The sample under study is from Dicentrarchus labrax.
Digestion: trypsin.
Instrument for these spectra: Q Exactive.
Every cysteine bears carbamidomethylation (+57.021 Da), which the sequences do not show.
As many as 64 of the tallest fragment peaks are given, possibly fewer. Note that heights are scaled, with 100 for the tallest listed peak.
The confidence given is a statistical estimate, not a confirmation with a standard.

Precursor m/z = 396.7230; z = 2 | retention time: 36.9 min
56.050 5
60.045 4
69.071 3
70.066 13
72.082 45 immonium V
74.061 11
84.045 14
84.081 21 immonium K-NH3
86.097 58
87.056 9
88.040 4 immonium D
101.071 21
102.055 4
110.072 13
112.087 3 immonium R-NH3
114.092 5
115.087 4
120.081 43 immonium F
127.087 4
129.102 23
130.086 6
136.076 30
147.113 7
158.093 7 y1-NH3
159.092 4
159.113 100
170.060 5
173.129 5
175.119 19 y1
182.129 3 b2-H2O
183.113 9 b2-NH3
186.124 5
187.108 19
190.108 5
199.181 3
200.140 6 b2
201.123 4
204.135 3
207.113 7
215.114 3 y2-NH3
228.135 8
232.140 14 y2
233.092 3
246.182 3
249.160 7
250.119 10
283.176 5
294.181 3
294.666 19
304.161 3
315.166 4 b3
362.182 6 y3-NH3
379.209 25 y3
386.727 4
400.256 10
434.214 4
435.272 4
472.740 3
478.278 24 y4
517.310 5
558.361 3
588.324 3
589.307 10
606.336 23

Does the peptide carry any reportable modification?
None.

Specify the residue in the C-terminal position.
Arginine (R)

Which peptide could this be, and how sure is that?
1) KADVFGR - 98%

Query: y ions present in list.
y1, y2, y3 and y4.